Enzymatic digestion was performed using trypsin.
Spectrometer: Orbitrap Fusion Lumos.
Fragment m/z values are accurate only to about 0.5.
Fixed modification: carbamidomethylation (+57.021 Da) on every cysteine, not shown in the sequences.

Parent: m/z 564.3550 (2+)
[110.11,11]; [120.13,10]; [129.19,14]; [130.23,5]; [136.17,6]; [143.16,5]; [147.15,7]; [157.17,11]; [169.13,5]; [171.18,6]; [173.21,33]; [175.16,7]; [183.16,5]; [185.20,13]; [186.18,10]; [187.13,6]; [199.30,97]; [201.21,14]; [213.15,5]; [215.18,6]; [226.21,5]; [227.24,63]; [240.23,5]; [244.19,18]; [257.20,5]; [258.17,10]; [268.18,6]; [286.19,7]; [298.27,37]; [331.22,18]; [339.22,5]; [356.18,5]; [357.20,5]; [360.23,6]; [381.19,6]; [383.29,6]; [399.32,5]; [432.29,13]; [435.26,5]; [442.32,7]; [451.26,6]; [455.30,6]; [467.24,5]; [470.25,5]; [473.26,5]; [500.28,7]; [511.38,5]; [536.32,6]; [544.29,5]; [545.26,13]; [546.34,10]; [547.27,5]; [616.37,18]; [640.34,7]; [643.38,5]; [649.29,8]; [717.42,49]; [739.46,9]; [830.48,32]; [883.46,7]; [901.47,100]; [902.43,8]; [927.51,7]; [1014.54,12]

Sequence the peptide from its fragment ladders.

The uncharged mass of the precursor at m/z 564.3550 (2+) is 1126.695 Da.

From the C-terminus, the y series, with water plus one proton (19.018) as its origin:
y1 147.15: +128.13 = K/Q
y2 244.19: +97.04 = P
y3 331.22: +87.03 = S
y4 432.29: +101.07 = T
y5 545.26: +112.97 = L/I
y6 616.37: +71.11 = A
y7 717.42: +101.05 = T
y8 830.48: +113.06 = L/I
y9 901.47: +70.99 = A
y10 1014.54: +113.07 = L/I
Delta mass, final y ion to intact peptide (MH+): 113.16 = L/I

b ladder as read from the N-terminus, with a proton (1.007) as the base:
b2 227.24: +226.23 = perhaps E + P, or L/I + L/I (order unknown)
b3 298.27: +71.03 = A

The matched peptide is LLALTALTSPK, calculated mass 1126.696 Da. Telling L from I or K from Q takes more than these masses.

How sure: high
Annotation: y_1-H2O (129.19), y_1 (147.15), a_2 (199.30), y_2-H2O (226.21), b_2 (227.24), y_2 (244.19), b_3 (298.27), y_3 (331.22), a_4 (383.29), y_4 (432.29), y_9(2+) (451.26), y_5 (545.26), y_6 (616.37), y_7 (717.42), y_8 (830.48), y_9-H2O (883.46), y_9 (901.47), y_9 13C (902.43), y_10 (1014.54)